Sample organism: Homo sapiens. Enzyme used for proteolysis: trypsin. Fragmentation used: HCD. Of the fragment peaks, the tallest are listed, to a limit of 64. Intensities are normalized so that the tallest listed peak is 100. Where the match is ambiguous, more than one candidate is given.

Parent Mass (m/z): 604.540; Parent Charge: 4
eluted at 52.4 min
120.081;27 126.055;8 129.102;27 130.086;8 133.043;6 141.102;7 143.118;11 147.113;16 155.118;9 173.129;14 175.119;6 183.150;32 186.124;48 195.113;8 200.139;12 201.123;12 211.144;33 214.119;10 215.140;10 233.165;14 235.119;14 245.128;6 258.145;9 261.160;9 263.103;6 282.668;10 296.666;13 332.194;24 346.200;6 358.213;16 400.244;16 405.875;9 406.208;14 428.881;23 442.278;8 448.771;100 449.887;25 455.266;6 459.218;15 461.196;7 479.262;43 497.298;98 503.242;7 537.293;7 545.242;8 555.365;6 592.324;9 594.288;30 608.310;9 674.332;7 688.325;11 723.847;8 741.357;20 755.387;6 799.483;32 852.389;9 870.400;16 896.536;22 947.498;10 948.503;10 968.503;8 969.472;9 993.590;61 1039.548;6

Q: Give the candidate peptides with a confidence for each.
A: PLFPHVLC[Carbamidomethyl]HNC[Carbamidomethyl]AVEFN[Deamidated]FGQK
How sure: high

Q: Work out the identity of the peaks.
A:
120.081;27[imm. F] 126.055;8[unknown] 129.102;27[y1-H2O] 130.086;8[y1-NH3] 133.043;6[imm. C(cam)] 141.102;7[unknown] 143.118;11[unknown] 147.113;16[y1] 155.118;9[unknown] 173.129;14[unknown] 175.119;6[unknown] 183.150;32[a2] 186.124;48[unknown] 195.113;8[unknown] 200.139;12[unknown] 201.123;12[unknown] 211.144;33[b2] 214.119;10[unknown] 215.140;10[unknown] 233.165;14[unknown] 235.119;14[unknown] 245.128;6[unknown] 258.145;9[y2-NH3] 261.160;9[unknown] 263.103;6[unknown] 282.668;10[unknown] 296.666;13[b5^2] 332.194;24[y3] 346.200;6[b6^2] 358.213;16[b3] 400.244;16[unknown] 405.875;9[b10^3] 406.208;14[unknown] 428.881;23[unknown] 442.278;8[unknown] 448.771;100[unknown] 449.887;25[unknown] 455.266;6[b4] 459.218;15[b11^3] 461.196;7[unknown] 479.262;43[y4] 497.298;98[unknown] 503.242;7[unknown] 537.293;7[unknown] 545.242;8[unknown] 555.365;6[unknown] 592.324;9[b5] 594.288;30[y5] 608.310;9[b10^2] 674.332;7[unknown] 688.325;11[b11^2] 723.847;8[b12^2] 741.357;20[y6] 755.387;6[unknown] 799.483;32[unknown] 852.389;9[y7-H2O] 870.400;16[y7] 896.536;22[unknown] 947.498;10[unknown] 948.503;10[unknown] 968.503;8[unknown] 969.472;9[y8] 993.590;61[unknown] 1039.548;6[unknown]